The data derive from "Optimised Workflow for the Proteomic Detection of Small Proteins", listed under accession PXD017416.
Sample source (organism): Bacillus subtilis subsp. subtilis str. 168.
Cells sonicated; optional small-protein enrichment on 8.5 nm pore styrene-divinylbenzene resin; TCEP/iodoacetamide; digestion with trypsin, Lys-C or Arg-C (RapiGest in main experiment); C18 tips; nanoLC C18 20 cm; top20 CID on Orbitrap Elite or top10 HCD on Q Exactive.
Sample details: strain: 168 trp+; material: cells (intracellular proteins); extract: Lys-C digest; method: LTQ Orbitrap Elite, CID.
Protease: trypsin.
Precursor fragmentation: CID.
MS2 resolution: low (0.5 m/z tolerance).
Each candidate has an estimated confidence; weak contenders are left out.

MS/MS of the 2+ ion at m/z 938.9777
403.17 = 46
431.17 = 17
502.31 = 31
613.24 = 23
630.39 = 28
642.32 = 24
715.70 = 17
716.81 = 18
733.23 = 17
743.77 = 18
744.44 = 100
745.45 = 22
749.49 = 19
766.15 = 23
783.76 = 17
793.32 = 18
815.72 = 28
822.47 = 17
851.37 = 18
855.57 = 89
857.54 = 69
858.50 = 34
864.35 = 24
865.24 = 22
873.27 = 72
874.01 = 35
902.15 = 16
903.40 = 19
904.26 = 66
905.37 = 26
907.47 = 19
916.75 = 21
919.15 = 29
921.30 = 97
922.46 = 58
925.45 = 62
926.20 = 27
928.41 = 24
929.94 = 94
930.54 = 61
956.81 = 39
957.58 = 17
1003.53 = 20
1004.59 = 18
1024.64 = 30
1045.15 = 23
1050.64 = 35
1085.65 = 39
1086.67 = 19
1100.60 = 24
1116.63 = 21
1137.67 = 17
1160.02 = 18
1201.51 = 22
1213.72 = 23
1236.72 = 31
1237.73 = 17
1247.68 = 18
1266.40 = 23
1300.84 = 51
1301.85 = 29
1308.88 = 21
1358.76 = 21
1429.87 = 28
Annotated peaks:
403.17	y3
431.17	b4-NH3
502.31	y4
630.39	y5
715.70	y12++
744.44	y6
745.45	y6 M+1
857.54	y7
858.50	y7 M+1
903.40	b8-H2O
921.30	b8
922.46	b8 M+1
929.94	parent-H2O++
956.81	y8
1003.53	b9-NH3
1085.65	y9
1086.67	y9 M+1
1116.63	b10-NH3
1213.72	y10
1247.68	b11
1300.84	y11
1301.85	y11 M+1
1358.76	b12-NH3
1429.87	y12
Putative peptide: QYGVESQEVLNQVDRL, 0.99
PTMs: none
Chemical formula: C80H129N23O29
Explained intensity: 45%
Bond coverage: 10 of 15
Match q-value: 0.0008
Source protein: Protein YukE (yukE, C0SP85)
Protein positions: 18-33
Taxon: Bacillus subtilis
Measured neutral mass: 1875.941 Da
Termini: one end was not made by the enzyme